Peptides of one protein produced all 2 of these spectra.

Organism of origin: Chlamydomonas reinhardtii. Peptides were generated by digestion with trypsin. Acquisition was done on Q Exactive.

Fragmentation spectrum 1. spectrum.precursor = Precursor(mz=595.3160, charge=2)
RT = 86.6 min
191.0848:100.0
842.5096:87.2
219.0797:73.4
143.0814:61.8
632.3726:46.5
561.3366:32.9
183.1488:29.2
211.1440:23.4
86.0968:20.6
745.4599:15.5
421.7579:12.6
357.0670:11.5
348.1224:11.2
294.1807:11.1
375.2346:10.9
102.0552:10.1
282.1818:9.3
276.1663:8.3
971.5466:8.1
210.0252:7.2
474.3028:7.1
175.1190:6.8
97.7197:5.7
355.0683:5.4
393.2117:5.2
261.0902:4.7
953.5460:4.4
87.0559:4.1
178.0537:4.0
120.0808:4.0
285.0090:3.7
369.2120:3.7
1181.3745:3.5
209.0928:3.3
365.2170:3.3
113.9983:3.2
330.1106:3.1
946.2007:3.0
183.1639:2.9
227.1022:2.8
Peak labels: immonium L/I 86.0968 | immonium E 102.0552 | y1 175.1190 | PL-CO internal 183.1488 | a2 191.0848 | EP-H2O internal 209.0928 | PL internal 211.1440 | b2 219.0797 | EP internal 227.1022 | ME internal 261.0902 | y2 276.1663 | PLA internal 282.1818 | b3-H2O 330.1106 | b3 348.1224 | PLAS internal 369.2120 | y3 375.2346 | y8²⁺ 421.7579 | y4 474.3028 | y5 561.3366 | y6 632.3726 | y7 745.4599 | y8 842.5096 | y9-H2O 953.5460 | y9 971.5466
Proposed sequence: SMEPLASVVTR
ID confidence: 0.99
Other candidates: none close

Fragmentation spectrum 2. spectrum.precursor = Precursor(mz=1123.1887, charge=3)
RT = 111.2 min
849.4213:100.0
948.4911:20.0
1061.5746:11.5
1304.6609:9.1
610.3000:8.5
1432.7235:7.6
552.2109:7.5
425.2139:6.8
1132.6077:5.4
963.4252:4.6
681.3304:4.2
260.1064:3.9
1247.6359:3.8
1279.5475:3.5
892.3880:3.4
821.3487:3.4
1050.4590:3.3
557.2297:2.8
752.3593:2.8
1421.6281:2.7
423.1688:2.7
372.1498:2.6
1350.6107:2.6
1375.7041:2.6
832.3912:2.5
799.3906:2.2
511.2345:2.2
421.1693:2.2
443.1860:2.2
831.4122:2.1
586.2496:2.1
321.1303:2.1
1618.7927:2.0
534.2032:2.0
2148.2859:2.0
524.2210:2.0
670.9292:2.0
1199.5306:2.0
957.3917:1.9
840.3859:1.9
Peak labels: b3 260.1064 | GAYE internal 421.1693 | b4 423.1688 | y3 425.2139 | a5 524.2210 | b5-H2O 534.2032 | b5 552.2109 | y6 610.3000 | y7 681.3304 | y8 752.3593 | b8 821.3487 | y9-H2O 831.4122 | y9-NH3 832.3912 | y9 849.4213 | b9 892.3880 | y10 948.4911 | b10 963.4252 | b11 1050.4590 | y11 1061.5746 | y12 1132.6077 | y13 1247.6359 | b14 1279.5475 | y14 1304.6609 | b15 1350.6107 | y15 1375.7041 | b16 1421.6281 | y16 1432.7235
Proposed sequence: MGAYEPATAASTGAAAEEAGGAGAGDALVPAAGGASYR
ID confidence: 0.99
Other candidates: none close

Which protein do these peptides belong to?
Uncharacterized protein (CHLRE_02g091450v5, A0A2K3E198).

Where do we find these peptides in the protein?
MGAYEPATAASTGAAAEEAGGAGAGDALVPAAGGASYR (216-253), SMEPLASVVTR (402-412).

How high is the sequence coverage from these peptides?
Residue count: 49 covered of 415 total (12%).